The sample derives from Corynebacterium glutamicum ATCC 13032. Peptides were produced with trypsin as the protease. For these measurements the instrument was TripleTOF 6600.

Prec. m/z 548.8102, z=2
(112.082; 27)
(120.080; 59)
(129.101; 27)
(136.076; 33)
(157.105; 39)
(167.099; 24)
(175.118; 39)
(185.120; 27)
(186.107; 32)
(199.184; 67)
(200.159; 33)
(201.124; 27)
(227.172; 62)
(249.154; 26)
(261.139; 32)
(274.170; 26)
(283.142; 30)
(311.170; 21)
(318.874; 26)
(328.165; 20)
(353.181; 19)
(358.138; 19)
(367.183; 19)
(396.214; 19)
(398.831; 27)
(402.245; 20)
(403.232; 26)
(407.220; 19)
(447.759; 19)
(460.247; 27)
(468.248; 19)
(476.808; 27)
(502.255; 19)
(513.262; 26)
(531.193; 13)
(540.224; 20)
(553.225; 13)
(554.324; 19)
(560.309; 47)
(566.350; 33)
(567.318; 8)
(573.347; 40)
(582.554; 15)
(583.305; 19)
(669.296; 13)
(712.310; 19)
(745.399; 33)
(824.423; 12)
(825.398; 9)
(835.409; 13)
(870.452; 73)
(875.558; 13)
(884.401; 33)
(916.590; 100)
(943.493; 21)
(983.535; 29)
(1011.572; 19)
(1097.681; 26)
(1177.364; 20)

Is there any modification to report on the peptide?
No, there is none to report.

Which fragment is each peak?
175.118 is y1 +R, 402.245 is y3 +IN, 560.309 is y5 +TG, 870.452 is y7 +FY, 983.535 is y8 +L, 227.172 is b2 +IL, 353.181 is y6-H2O 2+, 199.184 is a2, 120.080 is imm(F), 136.076 is imm(Y)

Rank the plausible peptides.
ILFYTGINR - almost certain, 98%

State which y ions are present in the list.
y1, y3, y5, y7 and y8.

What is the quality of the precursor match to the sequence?
Calculation gives m/z 548.8111, hence an error of -1.7 ppm.

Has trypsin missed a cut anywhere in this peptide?
No, none.